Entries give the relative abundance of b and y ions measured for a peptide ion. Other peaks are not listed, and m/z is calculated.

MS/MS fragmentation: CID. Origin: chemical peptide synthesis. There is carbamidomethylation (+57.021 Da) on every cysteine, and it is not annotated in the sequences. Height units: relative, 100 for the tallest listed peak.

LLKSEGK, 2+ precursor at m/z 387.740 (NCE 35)
147.113:9% y1
204.134:35% y2
227.175:36% b2
274.656:12% y5^2+
286.176:3% b5^2+
314.687:3% b6^2+
331.198:16% y6^2+
333.177:5% y3
355.270:8% b3
420.209:28% y4
442.302:2% b4
548.304:100% y5
571.345:35% b5
628.366:16% b6
661.388:16% y6

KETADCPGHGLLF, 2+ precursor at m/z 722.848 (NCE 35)
258.145:2% b2
279.170:3% y2
430.230:2% b4
498.714:4% b9^2+
527.225:14% b10^2+
545.257:14% b5
583.767:46% b11^2+
586.335:4% y5
594.279:2% y11^2+
640.309:100% b12^2+
643.356:2% y6
658.801:2% y12^2+
705.287:15% b6
740.409:12% y7
859.361:2% b8
900.440:17% y8
996.420:11% b9
1015.467:4% y9
1053.442:2% b10
1086.504:2% y10
1166.526:6% b11
1187.551:6% y11
1316.594:4% y12

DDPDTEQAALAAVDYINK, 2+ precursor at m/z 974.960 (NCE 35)
374.240:4% y3
443.141:2% b4
503.782:2% y9^2+
537.303:12% y4
539.301:2% y10^2+
544.189:4% b5
574.819:2% y11^2+
638.848:1% y12^2+
652.330:35% y5
673.231:7% b6
703.370:5% y13^2+
751.398:35% y6
753.894:2% y14^2+
801.290:10% b7
811.407:10% y15^2+
822.436:60% y7
859.933:100% y16^2+
872.327:35% b8
893.473:67% y8
917.447:18% y17^2+
943.364:51% b9
1006.557:39% y9
1056.448:34% b10
1077.594:37% y10
1127.485:37% b11
1148.631:21% y11
1198.522:24% b12
1276.690:20% y12
1297.591:26% b13
1405.732:6% y13
1412.618:2% b14
1506.780:7% y14
1575.681:5% b15
1688.765:6% b16
1802.808:2% b17

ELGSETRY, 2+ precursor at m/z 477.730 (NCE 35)
182.081:78% y1
243.134:12% b2
328.156:6% y5^2+
338.182:41% y2
356.667:34% y6^2+
387.187:16% b4
439.230:100% y3
516.230:3% b5
568.273:66% y4
655.305:12% y5
712.326:47% y6
773.379:38% b7

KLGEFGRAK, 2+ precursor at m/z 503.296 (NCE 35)
147.113:1% y1
218.150:1% y2
242.186:6% b2
299.208:1% b3
374.251:3% y3
382.706:19% y7^2+
394.724:4% b7^2+
428.250:5% b4
430.243:3% b8^2+
431.272:19% y4
439.248:100% y8^2+
575.319:2% b5
578.341:15% y5
707.383:3% y6
764.405:44% y7
788.441:1% b7
859.478:5% b8
877.489:32% y8

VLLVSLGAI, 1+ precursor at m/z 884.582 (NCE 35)
326.244:3% b3
373.245:3% y4
425.312:3% b4
460.277:25% y5
512.344:13% b5
559.345:40% y6
625.428:31% b6
672.429:35% y7
682.450:19% b7
753.487:100% b8

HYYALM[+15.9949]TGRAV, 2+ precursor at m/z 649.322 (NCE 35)
301.130:53% b2
398.178:2% b6^2+
402.246:5% y4
464.193:8% b3
503.294:8% y5
535.230:11% b4
555.263:20% b9^2+
580.792:6% y10^2+
590.782:23% b10^2+
763.413:15% y7
795.349:5% b6
834.450:32% y8
896.397:2% b7
953.419:1% b8
997.514:100% y9
1160.577:23% y10

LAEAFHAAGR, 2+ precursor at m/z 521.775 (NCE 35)
175.119:11% y1
185.128:19% b2
232.140:8% y2
256.140:12% y5^2+
303.178:19% y3
314.171:18% b3
329.675:8% y6^2+
365.193:26% y7^2+
374.215:61% y4
385.208:14% b4
406.208:39% b8^2+
429.714:100% y8^2+
434.719:7% b9^2+
465.233:99% y9^2+
511.274:76% y5
532.277:6% b5
658.342:75% y6
669.336:29% b6
729.379:49% y7
740.373:17% b7
811.410:11% b8
858.422:31% y8
868.431:10% b9
929.459:4% y9

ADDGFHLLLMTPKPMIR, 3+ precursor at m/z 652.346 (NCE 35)
302.098:3% b3
371.226:17% y6^2+
421.749:14% y7^2+
487.270:3% y8^2+
506.188:6% b5
516.296:50% y4
543.812:8% y9^2+
600.354:33% y10^2+
643.247:19% b6
644.391:8% y5
656.896:19% y11^2+
725.425:100% y12^2+
741.444:58% y6
756.331:8% b7
798.959:25% y13^2+
827.470:36% y14^2+
842.492:14% y7
869.415:8% b8
884.984:56% y15^2+
942.497:8% y16^2+
973.532:8% y8
982.499:14% b9
1086.616:6% y9
1113.540:8% b10
1199.700:3% y10
1214.587:8% b11

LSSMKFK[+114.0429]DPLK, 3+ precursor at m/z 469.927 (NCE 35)
201.123:12% b2
357.250:28% y3
357.711:5% y5^2+
419.196:1% b4
431.245:5% y6^2+
495.293:5% y7^2+
526.266:23% b8^2+
560.813:8% y8^2+
574.792:2% b9^2+
604.329:100% y9^2+
631.334:3% b10^2+
647.845:65% y10^2+
861.483:1% y6

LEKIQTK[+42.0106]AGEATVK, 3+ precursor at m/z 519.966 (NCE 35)
243.134:13% b2
338.187:2% y7^2+
347.229:1% y3
357.213:1% b6^2+
371.229:2% b3
418.266:4% y4
423.240:9% y8^2+
442.266:12% b7^2+
473.764:16% y9^2+
477.785:13% b8^2+
484.313:3% b4
506.295:2% b9^2+
537.793:2% y10^2+
547.309:3% y5
570.817:2% b10^2+
594.335:4% y11^2+
604.330:38% y6
606.335:2% b11^2+
612.372:6% b5
656.859:2% b12^2+
658.383:100% y12^2+
675.367:41% y7
706.393:1% b13^2+
713.419:9% b6
722.904:38% y13^2+
845.473:3% y8
883.525:2% b7
946.520:1% y9

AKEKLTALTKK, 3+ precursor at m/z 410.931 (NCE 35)
147.113:16% y1
200.139:18% b2
245.173:9% y4^2+
275.208:3% y2
280.692:10% y5^2+
285.684:10% b5^2+
329.182:9% b3
331.216:19% y6^2+
336.208:18% b6^2+
371.727:26% b7^2+
376.255:43% y3
387.758:51% y7^2+
428.269:7% b8^2+
451.805:12% y8^2+
457.277:15% b4
478.792:16% b9^2+
489.340:44% y4
516.327:100% y9^2+
542.840:66% b10^2+
560.377:38% y5
570.361:16% b5
580.374:15% y10^2+
661.424:15% y6
671.409:10% b6
742.446:7% b7
774.508:7% y7
855.530:9% b8
956.578:15% b9

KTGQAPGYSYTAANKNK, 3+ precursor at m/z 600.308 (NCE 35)
195.129:1% y3^2+
230.150:2% b2
243.637:5% b5^2+
261.156:16% y2
287.171:5% b3
320.674:2% b7^2+
323.188:6% y6^2+
373.711:20% y7^2+
389.251:4% y3
402.206:4% b8^2+
415.230:5% b4
445.722:17% b9^2+
455.243:18% y8^2+
486.267:52% b5
498.759:13% y9^2+
503.294:48% y4
527.254:17% b10^2+
574.331:100% y5
577.777:41% b11^2+
580.291:14% y10^2+
583.320:14% b6
608.801:2% y11^2+
613.296:11% b12^2+
640.341:20% b7
645.368:80% y6
648.815:23% b13^2+
657.328:29% y12^2+
692.846:8% y13^2+
705.836:4% b14^2+
746.416:70% y7
756.876:4% y14^2+
769.884:20% b15^2+
785.386:11% y15^2+
803.405:26% b8
826.905:20% b16^2+
835.910:49% y16^2+
890.437:23% b9
909.479:14% y8
996.511:7% y9
1053.500:15% b10
1154.548:2% b11
1225.585:2% b12
1296.622:1% b13
1313.648:1% y12